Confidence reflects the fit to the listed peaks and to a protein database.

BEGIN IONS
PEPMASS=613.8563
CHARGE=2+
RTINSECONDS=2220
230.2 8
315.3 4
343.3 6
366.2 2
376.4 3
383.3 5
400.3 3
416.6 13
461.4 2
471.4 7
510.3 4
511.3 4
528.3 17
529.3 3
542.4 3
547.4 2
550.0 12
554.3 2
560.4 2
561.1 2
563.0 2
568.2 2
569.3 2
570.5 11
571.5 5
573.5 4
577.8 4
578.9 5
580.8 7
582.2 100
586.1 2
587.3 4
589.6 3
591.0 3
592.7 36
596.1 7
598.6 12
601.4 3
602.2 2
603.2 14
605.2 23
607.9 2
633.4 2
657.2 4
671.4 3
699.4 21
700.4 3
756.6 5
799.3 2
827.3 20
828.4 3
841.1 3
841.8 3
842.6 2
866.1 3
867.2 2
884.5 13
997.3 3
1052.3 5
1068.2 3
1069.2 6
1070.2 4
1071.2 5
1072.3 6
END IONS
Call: (tmt)-IQVEQPQR
Chance of being right: 99%
Share of listed intensity explained: 28%
Species: Homo sapiens
Neutral mass: 1225.698 Da
Matched peaks: 315.3: a1, 343.3: b1, 383.3: y3-NH3, 400.3: y3, 471.4: b2, 511.3: y4-NH3, 528.3: y4, 529.3: y4+i, 542.4: a3, 570.5: b3, 571.5: b3+i, 657.2: y5, 699.4: b4, 700.4: b4+i, 827.3: b5, 828.4: b5+i, 884.5: y7

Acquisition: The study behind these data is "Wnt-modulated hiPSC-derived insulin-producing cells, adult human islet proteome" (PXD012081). The sample analysed here came from Homo sapiens. Sample conditions: run type: fraction series; material: hiPSC-derived pancreatic endocrine cells and adult pancreatic islets (mixed in TMT pool); extract: basic pH reversed-phase peptide fraction. Digestion protease: trypsin. MS2 spectra: CID, acquired on Orbitrap Fusion. Fragment m/z values are accurate only to about 0.5.